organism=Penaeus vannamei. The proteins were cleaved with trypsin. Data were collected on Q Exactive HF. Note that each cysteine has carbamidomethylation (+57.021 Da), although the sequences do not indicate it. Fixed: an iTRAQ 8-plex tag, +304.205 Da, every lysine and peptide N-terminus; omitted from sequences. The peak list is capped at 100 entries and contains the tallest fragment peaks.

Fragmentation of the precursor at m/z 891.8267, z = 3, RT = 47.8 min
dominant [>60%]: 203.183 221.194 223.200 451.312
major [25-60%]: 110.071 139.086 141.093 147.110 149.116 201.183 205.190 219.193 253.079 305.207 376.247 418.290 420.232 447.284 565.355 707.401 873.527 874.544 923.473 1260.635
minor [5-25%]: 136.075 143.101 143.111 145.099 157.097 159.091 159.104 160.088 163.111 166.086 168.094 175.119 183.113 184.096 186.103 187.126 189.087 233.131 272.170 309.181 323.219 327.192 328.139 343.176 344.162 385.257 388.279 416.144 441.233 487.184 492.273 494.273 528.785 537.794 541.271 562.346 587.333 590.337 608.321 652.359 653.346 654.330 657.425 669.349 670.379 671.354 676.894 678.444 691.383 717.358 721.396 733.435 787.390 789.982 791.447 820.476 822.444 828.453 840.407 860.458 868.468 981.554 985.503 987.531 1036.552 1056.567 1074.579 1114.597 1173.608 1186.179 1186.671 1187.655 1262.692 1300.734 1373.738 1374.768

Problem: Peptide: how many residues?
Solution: It contains 22 residues.

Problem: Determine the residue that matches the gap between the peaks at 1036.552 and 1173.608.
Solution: The step is 137.056; histidine (H) has residue mass 137.059 and matches it.

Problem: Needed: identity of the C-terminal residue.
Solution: Arginine (R)

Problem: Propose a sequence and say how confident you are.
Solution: {"AAPLTNDSLLLSHLTDQGHLPR": "99%"}

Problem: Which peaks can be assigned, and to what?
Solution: 447.284: b(2)+, 376.247: b(1)+, 707.401: y(6)+, 110.071: imm(H), 923.473: y(8)+, 1260.635: y(11)+, 1036.552: y(9)+, 175.119: y(1)+, 272.170: y(2)+, 1173.608: y(10)+, 1074.579: b(8)+, 1187.655: b(9)+, 1056.567: b(8)-H2O+, 657.425: b(4)+, 1373.738: y(12)+, 987.531: b(7)+, 791.447: y(14)-H2O++, 1300.734: b(10)+, 385.257: y(3)+